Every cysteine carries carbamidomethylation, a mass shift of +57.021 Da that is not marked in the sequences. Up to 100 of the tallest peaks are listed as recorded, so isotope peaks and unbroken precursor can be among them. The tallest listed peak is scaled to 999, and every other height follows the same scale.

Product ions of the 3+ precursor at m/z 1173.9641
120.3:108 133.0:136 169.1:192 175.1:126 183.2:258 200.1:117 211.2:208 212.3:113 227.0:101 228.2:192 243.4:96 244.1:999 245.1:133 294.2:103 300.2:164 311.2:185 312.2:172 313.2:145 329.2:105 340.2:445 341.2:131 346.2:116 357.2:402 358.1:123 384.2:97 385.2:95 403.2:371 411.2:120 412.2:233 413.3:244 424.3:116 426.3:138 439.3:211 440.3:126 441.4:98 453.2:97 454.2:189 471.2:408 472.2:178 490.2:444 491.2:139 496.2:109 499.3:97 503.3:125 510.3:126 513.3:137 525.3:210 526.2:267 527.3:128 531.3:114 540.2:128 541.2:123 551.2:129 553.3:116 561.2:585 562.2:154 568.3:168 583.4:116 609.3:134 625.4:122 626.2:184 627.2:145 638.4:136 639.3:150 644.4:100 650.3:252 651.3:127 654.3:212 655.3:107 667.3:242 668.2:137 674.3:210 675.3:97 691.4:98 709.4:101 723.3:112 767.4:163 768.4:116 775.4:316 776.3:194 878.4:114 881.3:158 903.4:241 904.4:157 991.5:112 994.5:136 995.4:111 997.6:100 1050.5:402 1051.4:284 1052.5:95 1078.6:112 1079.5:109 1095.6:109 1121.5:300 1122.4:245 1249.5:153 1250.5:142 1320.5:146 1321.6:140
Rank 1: DQLNPVPAMLLGALNLTPIEVAQAFQTIASGGNR
Certainty: 99%
Alternatives: none in contention
PTMs: none
Elemental formula: C155H255N43O48S
Precursor mass error: +4.2 ppm
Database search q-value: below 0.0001
Measured neutral mass: 3518.870 Da
Residues the ladder does not order: D1-Q2, P7-V21, G32-N33
Matched peaks:
m/z 175.1: y1+
m/z 227.0: b2-NH3+
m/z 244.1: b2+
m/z 329.2: a3+ or y3-NH3+
m/z 340.2: b3-NH3+
m/z 346.2: y3+
m/z 357.2: b3+
m/z 358.1: b3+ M+1
m/z 403.2: y4+
m/z 453.2: b4-H2O+
m/z 454.2: b4-NH3+
m/z 471.2: b4+
m/z 490.2: y5+
m/z 491.2: y5+ M+1
m/z 551.2: b5-NH3+
m/z 561.2: y6+
m/z 562.2: y6+ M+1
m/z 568.3: b5+
m/z 639.3: a6+
m/z 650.3: b6-NH3+
m/z 651.3: b6-NH3+ M+1
m/z 667.3: b6+
m/z 668.2: b6+ M+1
m/z 674.3: y7+
m/z 675.3: y7+ M+1
m/z 775.4: y8+
m/z 776.3: y8+ M+1
m/z 903.4: y9+
m/z 904.4: y9+ M+1
m/z 1050.5: y10+
m/z 1051.4: y10+ M+1
m/z 1121.5: y11+
m/z 1122.4: y11+ M+1
m/z 1249.5: y12+
m/z 1250.5: y12+ M+1
m/z 1320.5: y13+
m/z 1321.6: y13+ M+1

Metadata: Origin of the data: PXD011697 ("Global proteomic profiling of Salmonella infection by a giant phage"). This one is from Salmonella phage SPN3US. Proteolysis: trypsin. MS used: Orbitrap Fusion Lumos. MS2 resolution: low (0.5 m/z tolerance).